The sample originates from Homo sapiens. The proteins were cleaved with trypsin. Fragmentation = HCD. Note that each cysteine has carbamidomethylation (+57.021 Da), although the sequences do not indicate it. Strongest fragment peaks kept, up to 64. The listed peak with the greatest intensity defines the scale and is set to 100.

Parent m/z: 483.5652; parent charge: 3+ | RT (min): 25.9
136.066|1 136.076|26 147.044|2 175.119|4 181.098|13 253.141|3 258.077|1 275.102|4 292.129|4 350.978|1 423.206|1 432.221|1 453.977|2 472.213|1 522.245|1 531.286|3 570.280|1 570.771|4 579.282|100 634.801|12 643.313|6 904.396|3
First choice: YQPRDEEVQER (99%)
Modifications: none; Molecular formula: C60H93N19O23; Calculated mass: 1447.6692 Da; Protein: Decapping and exoribonuclease protein (DXO, O77932); Observed mass: 1447.674 Da
Fragment matches: 136.076 [Y immonium]; 175.119 [y1]; 275.102 [b2-NH3]; 292.129 [b2]; 432.221 [y3]; 522.245 [y8-NH3(2+)]; 531.286 [y4]; 570.280 [y9-H2O(2+)]; 570.771 [y9-NH3(2+)]; 579.282 [y9(2+)]; 634.801 [y10-NH3(2+)]; 643.313 [y10(2+)]; 904.396 [y7]